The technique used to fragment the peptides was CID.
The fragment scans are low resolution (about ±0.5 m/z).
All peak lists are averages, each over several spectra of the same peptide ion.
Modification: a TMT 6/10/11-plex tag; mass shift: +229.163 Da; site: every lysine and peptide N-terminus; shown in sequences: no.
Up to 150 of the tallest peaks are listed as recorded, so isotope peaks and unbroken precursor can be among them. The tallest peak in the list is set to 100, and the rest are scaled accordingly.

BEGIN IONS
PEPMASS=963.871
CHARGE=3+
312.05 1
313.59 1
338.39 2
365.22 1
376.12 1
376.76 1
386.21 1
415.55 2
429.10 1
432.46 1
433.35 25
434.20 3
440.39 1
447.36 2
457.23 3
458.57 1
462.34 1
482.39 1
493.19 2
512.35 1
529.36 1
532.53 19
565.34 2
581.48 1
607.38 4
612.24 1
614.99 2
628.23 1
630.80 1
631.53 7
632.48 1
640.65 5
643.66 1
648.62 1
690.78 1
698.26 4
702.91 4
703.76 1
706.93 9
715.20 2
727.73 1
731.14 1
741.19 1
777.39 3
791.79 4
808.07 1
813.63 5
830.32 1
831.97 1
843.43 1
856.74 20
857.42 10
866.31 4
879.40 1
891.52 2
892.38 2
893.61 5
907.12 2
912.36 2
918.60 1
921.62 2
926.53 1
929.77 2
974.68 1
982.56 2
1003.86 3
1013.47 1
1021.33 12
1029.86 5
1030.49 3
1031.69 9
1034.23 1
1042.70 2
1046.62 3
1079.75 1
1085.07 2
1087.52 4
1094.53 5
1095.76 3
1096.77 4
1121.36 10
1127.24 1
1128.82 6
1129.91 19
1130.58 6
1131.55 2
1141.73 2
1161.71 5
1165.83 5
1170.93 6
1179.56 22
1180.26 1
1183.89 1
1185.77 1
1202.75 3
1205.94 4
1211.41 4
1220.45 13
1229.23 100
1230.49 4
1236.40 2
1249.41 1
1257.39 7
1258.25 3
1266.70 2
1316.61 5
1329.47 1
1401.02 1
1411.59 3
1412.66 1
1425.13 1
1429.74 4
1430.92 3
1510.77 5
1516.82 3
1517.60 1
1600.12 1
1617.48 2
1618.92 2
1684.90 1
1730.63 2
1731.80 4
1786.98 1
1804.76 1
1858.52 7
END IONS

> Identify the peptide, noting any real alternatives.
NIWADDLATSLSTLQSLEAVVGK
Estimated probability: 99%

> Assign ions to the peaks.
y2+ (433.35), y2+ 13C (434.20), b2+ (457.23), y3+ (532.53), y4+ (631.53), y4+ 13C (632.48), y6-H2O+ (813.63), b14-H2O++ or b14-NH3++ (857.42), b14++ (866.31), b17-H2O++ (1021.33), y8+ (1031.69), b18++ (1094.53), b19-H2O++ (1121.36), b8+ (1128.82), b19++ (1129.91), y9-H2O+ (1141.73), b20++ (1179.56), b21-H2O++ (1220.45), b21++ (1229.23), b10+ (1316.61), b11+ (1429.74), b11+ 13C (1430.92), b12+ (1516.82)

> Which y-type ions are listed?
y2, y3, y4 and y8.

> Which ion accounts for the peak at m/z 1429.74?
The annotation at m/z 1429.74 is b11+, which stands for the first 11 residues (NIWADDLATSL), charge 1+.

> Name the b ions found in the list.
b2, b8, b10, b11, b12, b14, b18, b19, b20 and b21.